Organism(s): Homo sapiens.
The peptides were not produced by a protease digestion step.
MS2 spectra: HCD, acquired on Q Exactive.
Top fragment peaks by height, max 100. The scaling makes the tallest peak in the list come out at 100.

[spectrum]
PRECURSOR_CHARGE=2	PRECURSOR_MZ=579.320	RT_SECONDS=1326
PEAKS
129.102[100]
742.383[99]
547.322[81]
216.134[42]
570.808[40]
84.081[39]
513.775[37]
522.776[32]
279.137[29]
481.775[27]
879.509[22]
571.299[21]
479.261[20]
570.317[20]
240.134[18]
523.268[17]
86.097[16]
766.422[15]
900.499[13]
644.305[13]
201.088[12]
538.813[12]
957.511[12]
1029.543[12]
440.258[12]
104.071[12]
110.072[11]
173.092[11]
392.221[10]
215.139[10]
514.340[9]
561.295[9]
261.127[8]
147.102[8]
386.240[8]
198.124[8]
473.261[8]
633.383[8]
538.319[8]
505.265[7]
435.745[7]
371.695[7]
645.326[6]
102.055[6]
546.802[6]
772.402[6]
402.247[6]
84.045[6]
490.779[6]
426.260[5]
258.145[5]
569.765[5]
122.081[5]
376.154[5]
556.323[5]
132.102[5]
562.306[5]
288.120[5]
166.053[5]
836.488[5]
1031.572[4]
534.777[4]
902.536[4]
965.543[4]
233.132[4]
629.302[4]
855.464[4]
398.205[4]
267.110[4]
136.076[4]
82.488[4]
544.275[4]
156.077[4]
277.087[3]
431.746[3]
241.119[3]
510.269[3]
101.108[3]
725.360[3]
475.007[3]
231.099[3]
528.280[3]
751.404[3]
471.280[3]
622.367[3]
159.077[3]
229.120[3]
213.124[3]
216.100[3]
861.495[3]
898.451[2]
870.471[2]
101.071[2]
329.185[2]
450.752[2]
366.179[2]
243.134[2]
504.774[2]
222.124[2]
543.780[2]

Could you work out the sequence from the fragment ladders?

The precursor at m/z 579.320, charge 2+, has a neutral mass of 1156.625 Da.

We read the y series from the C-terminus, starting from water plus a proton (19.018):
y1 132.102: +113.084 = L/I
y2 279.137: +147.035 = M(+15.99)
y3 392.221: +113.084 = L/I
y5 644.305: +252.084 = perhaps D + H (order unknown)
y6 772.402: +128.097 = K
y7 900.499: +128.097 = K
y8 1029.543: +129.044 = E
Final y -> MH+: 128.09 = K

Beginning at a proton (1.007), read the b ions from the N-terminus:
b2 258.145: +257.138 = perhaps E + K, or R + T (order unknown)
b3 386.240: +128.095 = K
b4 514.340: +128.100 = K
b6 766.422: +252.082 = perhaps D + H (order unknown)
b7 879.509: +113.087 = L/I
From the end of the b ladder to the whole peptide (MH+, less water): 260.11 = perhaps L/I + M(+15.99), or P + Y (order unknown)

Combined: KEKK<252.082>LM(+15.99)L. These steps give only the mass of each gap. L = Leu or Ile.

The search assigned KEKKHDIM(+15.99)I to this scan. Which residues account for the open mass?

The gap of 252.082 is HD, calculated 252.086.
Total: 1156.627 Da calculated, 1156.625 Da from the precursor.

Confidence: 99%
Explained peaks:
547.32 → prec-CH4SO++
570.81 → prec-NH3++
84.08 → Imm-K-NH3
513.78 → b8++
279.14 → y2
879.51 → b7
570.32 → prec-H2O++
240.13 → b2-H2O
86.10 → Imm-L/I
766.42 → b6
900.50 → y7
644.31 → y5
1029.54 → y8
440.26 → b7++
110.07 → Imm-H
392.22 → y3
215.14 → y2-CH4SO
514.34 → b4
261.13 → y2-H2O
386.24 → b3
633.38 → b5-H2O
505.27 → b8-NH3++
102.06 → Imm-E
772.40 → y6
84.05 → Imm-E-H2O
258.15 → b2
376.15 → int. DIM(+15.99)
132.10 → y1
965.54 → y8-CH4SO
431.75 → b7-NH3++
241.12 → b2-NH3
101.11 → a1
861.50 → b7-H2O
450.75 → y7++
366.18 → int. HDI
504.77 → b8-H2O++